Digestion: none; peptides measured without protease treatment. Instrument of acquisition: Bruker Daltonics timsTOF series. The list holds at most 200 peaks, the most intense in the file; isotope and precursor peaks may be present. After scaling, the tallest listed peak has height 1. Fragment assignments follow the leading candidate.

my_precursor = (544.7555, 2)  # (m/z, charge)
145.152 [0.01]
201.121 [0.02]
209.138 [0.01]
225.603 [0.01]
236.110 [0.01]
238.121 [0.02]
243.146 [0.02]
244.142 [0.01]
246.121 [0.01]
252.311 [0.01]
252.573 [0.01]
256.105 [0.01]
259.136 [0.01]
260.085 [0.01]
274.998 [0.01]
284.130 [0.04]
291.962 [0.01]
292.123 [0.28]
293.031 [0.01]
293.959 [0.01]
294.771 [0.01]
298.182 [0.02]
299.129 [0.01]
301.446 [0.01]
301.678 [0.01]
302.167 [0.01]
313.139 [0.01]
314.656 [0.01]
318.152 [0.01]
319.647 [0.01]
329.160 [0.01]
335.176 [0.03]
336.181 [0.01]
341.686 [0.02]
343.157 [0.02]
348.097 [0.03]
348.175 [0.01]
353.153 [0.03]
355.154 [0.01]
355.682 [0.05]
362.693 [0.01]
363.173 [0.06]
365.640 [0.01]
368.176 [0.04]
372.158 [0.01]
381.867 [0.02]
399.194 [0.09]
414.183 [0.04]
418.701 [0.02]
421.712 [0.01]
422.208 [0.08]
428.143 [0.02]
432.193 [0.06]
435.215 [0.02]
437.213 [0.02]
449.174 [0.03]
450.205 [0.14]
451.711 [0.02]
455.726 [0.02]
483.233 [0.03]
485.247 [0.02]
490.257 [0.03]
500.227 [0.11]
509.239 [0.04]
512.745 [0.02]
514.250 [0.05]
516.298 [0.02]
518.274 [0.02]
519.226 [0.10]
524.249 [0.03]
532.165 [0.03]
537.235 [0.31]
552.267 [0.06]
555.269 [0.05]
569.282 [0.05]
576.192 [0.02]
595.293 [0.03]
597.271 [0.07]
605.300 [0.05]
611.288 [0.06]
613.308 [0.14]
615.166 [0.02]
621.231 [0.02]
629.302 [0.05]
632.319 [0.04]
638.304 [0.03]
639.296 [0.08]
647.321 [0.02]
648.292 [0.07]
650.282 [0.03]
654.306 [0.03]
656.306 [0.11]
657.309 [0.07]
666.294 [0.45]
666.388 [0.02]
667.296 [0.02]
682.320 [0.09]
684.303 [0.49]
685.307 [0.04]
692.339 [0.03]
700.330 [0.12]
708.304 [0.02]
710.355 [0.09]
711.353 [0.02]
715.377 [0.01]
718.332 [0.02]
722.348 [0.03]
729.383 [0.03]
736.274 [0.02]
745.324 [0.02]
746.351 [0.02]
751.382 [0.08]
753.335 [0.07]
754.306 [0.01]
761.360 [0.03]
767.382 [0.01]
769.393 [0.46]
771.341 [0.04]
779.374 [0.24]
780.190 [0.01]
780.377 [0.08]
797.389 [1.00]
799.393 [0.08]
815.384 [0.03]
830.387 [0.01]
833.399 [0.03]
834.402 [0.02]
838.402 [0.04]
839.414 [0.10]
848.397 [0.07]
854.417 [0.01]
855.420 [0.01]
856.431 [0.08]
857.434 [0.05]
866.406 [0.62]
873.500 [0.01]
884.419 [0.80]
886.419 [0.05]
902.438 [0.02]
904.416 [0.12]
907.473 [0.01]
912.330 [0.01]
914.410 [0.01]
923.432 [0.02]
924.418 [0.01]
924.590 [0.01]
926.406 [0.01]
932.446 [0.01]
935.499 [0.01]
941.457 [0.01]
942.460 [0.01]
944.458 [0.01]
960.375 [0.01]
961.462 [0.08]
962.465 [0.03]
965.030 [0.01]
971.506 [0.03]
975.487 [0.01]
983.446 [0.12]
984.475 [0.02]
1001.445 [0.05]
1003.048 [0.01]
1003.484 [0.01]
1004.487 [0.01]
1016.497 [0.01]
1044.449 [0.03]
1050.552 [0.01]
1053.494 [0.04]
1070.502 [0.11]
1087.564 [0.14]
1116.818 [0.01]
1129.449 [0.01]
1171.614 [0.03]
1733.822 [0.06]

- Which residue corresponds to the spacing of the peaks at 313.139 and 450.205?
  Delta = 137.066; match: histidine (H) (residue mass 137.059).

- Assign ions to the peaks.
  797.389 [b8], 884.419 [b9], 866.406 [b9-H2O], 684.303 [b7], 769.393 [a8], 666.294 [b7-H2O], 537.235 [b6], 292.123 [y2], 779.374 [b8-H2O], 450.205 [b5], 904.416 [y8], 983.446 [y9-H2O], 656.306 [a7], 519.226 [b6-H2O], 399.194 [b8(2+)], 422.208 [a5], 856.431 [a9], 780.377 [b8-H2O 13C], 639.296 [y5], 657.309 [a7 13C], 597.271 [internal PAGHSF], 552.267 [y4], 363.173 [internal PAGH], 432.193 [b5-H2O], 1001.445 [y9], 857.434 [a9 13C], 886.419 [y8-H2O], 685.307 [b7 13C], 509.239 [a6], 833.399 [y7], 815.384 [y7-H2O], 353.153 [internal AGHS], 435.215 [internal SFLS], 238.121 [b3-H2O], 834.402 [y7 13C], 485.247 [internal HSFL], 667.296 [b7-H2O 13C], 201.121 [internal LS], 372.158 [internal HSF], 313.139 [b4], 225.603 [b5(2+)]

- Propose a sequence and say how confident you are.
  SPAGHSFLSW, almost certain, 99%